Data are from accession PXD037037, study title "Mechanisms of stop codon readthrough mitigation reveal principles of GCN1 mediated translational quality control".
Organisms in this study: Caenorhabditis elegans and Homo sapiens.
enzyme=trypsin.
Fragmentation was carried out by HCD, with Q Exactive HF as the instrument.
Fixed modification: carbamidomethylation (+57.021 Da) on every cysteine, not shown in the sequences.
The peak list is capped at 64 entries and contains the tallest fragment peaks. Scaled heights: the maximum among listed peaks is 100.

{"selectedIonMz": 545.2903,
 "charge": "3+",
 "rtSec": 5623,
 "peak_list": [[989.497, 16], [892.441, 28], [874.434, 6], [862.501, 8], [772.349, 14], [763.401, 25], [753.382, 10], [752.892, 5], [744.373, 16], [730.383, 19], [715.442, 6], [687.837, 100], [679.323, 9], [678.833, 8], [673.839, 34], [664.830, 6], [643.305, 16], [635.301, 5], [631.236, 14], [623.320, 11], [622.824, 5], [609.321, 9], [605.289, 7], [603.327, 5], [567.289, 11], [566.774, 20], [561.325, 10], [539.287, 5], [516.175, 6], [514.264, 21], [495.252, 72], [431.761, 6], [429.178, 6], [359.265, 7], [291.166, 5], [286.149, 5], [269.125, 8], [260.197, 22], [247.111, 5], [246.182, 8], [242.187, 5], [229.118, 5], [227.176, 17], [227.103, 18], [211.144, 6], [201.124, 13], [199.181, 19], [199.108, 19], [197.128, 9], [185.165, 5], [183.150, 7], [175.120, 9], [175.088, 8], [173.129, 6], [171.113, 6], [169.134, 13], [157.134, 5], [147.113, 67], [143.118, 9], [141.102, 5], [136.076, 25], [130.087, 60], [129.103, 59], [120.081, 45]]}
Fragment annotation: b11 2+ 687.837, y1 147.113, y1-NH3 130.087, y1-H2O 129.103, imm(F) 120.081, y2 260.197, b4 514.264, b9 2+ 566.774, b5 643.305, b12 2+ 744.373, b6 772.349, internal ID-CO 201.124, b10 2+ 623.320, b11-NH3 2+ 679.323, b11-H2O 2+ 678.833, b2-NH3 269.125, y7 2+ 431.761, y6 715.442, precursor-H2O 3+ 539.287, y2-H2O 242.187, internal ID 229.118, b2 286.149
Top candidate: ERIDEEFGRIELK
Probability: 0.99
Modified residues: none
Elemental formula: C71H116N20O24
Calculated mass: 1632.8471 Da
Precursor error: +1.2 ppm
Source protein: Mitochondrial import inner membrane translocase subunit tim-16 (F45G2.8, O62250)
Taxon: Caenorhabditis elegans
Residues the ladder does not order: E1-R2, I3-D4, G8-R9